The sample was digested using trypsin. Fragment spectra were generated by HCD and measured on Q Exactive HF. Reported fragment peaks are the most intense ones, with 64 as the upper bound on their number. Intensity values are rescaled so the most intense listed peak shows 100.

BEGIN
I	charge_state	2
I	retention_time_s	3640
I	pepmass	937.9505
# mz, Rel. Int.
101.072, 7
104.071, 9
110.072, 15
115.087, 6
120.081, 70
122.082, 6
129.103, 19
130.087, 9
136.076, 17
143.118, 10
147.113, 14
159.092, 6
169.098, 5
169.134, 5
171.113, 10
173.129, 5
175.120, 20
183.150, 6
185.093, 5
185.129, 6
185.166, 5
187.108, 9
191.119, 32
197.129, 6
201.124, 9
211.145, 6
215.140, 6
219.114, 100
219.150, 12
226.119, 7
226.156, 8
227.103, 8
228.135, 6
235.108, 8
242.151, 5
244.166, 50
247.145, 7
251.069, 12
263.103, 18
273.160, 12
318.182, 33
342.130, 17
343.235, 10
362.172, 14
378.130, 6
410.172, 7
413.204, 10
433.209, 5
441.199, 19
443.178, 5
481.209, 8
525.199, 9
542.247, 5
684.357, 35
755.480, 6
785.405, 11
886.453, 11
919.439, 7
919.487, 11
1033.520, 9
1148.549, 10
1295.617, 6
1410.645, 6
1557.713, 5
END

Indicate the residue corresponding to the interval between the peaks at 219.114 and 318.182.
The match is valine (V): gap 99.068, residue mass 99.068.

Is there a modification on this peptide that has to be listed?
No, nothing to report.

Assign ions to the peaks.
147.113 y1
244.166 y2
343.235 y3
684.357 y6
785.405 y7
886.453 y8
1033.520 y9
1148.549 y10
1295.617 y11
1410.645 y12
1557.713 y13
219.114 b2
318.182 b3
129.103 y1-H2O
130.087 y1-NH3
226.156 y2-H2O
191.119 a2
143.118 internal AV-CO
169.134 internal VP-CO
171.113 internal AV
197.129 internal VP
219.150 internal VF-CO
227.103 internal PE
235.108 internal FD-CO
247.145 internal VF
263.103 internal FD
342.130 internal PED
362.172 internal VFD
378.130 internal DFD
410.172 internal FDF
433.209 internal AVFD
441.199 internal PEDV
443.178 internal TPED
525.199 internal FDFD
120.081 immonium F

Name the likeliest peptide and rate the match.
FAVFDFDFTTPEDVPK, probability 0.99

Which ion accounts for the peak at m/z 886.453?
The m/z 886.453 peak is y8, meaning the last 8 residues (TTPEDVPK), charge 1+.